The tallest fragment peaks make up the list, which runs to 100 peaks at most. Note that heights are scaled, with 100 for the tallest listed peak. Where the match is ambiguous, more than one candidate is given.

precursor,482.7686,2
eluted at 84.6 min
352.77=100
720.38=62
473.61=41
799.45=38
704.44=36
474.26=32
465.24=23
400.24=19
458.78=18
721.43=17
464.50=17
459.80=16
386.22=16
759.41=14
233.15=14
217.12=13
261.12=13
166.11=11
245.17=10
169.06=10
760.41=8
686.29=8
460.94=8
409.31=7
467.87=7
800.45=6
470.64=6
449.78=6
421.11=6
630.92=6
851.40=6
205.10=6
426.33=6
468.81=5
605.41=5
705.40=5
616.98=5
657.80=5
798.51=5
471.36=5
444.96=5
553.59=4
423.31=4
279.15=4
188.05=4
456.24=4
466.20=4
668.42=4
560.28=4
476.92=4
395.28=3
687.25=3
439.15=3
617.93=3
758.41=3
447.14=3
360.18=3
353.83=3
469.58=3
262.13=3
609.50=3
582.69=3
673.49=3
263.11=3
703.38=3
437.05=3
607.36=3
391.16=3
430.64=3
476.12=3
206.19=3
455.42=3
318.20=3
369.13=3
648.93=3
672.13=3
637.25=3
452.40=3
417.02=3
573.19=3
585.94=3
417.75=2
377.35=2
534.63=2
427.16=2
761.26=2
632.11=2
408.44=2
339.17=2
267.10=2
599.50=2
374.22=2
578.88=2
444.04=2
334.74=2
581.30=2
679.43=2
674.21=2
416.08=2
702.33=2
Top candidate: LMDGRIIF
Estimated confidence: confident, 99%
Runners-up: n/a
Modified residues: none | Elemental formula: C44H73N11O11S | Calculated monoisotopic mass: 963.5212 Da | Cleavages seen: 6 of 7 | Protein's organism: Homo sapiens | Measured neutral mass: 963.523 Da
Ions assigned:
166.11,y1
279.15,y2
605.41,y5
720.38,y6
851.40,y7
245.17,b2
360.18,b3
573.19,b5
686.29,b6
799.45,b7
400.24,b7++
261.12,y2-H2O
374.22,y3-H2O
702.33,y6-H2O
703.38,y6-NH3
668.42,b6-H2O
217.12,a2
473.61,precursor-H2O++
687.25,b6 iso1
721.43,y6 iso1
800.45,b7 iso1

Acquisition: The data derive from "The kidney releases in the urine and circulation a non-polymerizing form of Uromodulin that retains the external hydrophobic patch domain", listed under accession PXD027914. Source species: Homo sapiens. The sample: method: Orbitrap Fusion Lumos, chymotrypsin digest, CID. The enzyme used for digestion was chymotrypsin. Fragmentation technique: CID. Expect fragment mass errors of up to 0.5 m/z.